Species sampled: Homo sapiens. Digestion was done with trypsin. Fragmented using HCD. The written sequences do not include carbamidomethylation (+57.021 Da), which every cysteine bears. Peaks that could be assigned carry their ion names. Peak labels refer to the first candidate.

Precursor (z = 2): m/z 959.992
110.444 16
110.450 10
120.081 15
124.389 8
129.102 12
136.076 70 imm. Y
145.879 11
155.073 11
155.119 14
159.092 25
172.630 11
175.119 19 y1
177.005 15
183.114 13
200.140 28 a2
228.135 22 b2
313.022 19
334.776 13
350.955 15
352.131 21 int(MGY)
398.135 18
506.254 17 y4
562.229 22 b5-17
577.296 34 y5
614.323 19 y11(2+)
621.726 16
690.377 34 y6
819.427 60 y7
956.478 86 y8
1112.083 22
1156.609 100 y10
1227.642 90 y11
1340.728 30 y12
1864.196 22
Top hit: NIMGYIASLHELATTER 99%
PTMs: none; Bonds covered: 10 of 16; Species: Homo sapiens; Residues whose order the peaks leave open: N1-I2, M3-Y5, S8-L9, T14-E16